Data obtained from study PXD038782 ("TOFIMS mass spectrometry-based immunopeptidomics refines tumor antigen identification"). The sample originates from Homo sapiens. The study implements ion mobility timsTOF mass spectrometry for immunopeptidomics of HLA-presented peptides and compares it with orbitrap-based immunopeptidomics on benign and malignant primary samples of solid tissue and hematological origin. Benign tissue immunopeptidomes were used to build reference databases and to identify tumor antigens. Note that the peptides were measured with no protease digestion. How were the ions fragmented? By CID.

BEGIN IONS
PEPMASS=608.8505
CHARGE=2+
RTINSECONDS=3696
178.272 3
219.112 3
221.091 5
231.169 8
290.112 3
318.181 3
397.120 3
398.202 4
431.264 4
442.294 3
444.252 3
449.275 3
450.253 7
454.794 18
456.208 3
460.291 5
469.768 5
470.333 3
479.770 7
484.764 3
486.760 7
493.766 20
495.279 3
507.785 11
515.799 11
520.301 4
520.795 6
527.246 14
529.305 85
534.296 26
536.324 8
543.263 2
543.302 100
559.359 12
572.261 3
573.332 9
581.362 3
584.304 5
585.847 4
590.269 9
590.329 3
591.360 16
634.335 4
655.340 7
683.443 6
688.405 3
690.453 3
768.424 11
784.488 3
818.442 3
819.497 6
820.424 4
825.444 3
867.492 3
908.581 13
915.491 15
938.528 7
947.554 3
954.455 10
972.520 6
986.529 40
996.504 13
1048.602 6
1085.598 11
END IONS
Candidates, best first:
* APTQEKIFAVL (prob. 99%)
Molecular formula: C57H93N13O16
Mass error: +0.1 ppm
Bonds covered: 10 of 10
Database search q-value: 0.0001
Species: Homo sapiens
Precursor neutral mass: 1215.686 Da
Order not fixed by the main ion series: none
Peak identities:
  231.169 y2
  449.275 y4
  690.453 y6
  819.497 y7
  947.554 y8
  1048.602 y9
  573.332 y10++
  398.202 b4
  527.246 b5
  655.340 b6
  768.424 b7
  915.491 b8
  986.529 b9
  493.766 b9++
  1085.598 b10
  543.302 b10++
  431.264 y4-H2O
  515.799 y9-H2O++
  484.764 b9-H2O++
  534.296 b10-H2O++
  219.112 int FA
  318.181 int FAV
  456.208 int PTQE
  460.291 int KIFA
  584.304 int PTQEK